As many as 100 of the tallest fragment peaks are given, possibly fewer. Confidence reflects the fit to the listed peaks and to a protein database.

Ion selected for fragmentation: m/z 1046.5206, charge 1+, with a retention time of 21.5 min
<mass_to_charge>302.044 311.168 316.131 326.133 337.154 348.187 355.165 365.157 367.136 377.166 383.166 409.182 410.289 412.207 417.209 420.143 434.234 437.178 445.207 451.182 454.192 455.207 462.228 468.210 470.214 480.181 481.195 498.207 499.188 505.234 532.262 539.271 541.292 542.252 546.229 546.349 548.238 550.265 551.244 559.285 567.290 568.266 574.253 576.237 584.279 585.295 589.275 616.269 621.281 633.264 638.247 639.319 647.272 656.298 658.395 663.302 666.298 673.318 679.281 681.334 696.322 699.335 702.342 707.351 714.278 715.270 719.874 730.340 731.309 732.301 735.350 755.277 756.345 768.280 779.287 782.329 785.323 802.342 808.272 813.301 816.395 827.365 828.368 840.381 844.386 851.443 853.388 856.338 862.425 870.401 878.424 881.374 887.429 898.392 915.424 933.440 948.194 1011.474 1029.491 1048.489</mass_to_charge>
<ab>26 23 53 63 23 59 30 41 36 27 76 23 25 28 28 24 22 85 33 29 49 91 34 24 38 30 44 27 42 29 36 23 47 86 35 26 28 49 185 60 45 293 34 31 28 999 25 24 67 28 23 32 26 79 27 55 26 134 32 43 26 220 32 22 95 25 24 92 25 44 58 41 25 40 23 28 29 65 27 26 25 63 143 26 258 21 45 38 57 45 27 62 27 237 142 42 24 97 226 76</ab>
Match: IAYNPNGNAL - confident, 99%
Mods: none
Formula: C46H71N13O15
Theoretical neutral mass: 1045.5193 Da
Share of listed intensity explained: 50%
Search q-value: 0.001
Taxon: Homo sapiens
Residues whose order the peaks leave open: A2-Y3
Peak annotations:
m/z 348.187: b3
m/z 383.166: internal NPNG
m/z 434.234: a4
m/z 462.228: b4
m/z 542.252: b5-NH3
m/z 559.285: b5
m/z 568.266: y6-NH3
m/z 585.295: y6
m/z 656.298: b6-NH3
m/z 673.318: b6
m/z 699.335: y7
m/z 702.342: a7
m/z 730.340: b7
m/z 816.395: a8
m/z 827.365: b8-NH3
m/z 844.386: b8
m/z 887.429: a9
m/z 898.392: b9-NH3
m/z 915.424: b9
m/z 933.440: y9
m/z 1029.491: p-NH3

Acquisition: Species of origin: Homo sapiens. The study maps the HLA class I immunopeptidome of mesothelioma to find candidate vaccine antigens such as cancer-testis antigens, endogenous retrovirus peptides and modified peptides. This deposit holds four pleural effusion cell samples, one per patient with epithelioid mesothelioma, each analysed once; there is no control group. The sample: material: pleural effusion cells; clinical group: epithelioid malignant pleural mesothelioma; extract: HLA class I peptides (W6/32 immunoprecipitation). Enzyme field: none; sample not digested. Spectrometer: Bruker Daltonics timsTOF series.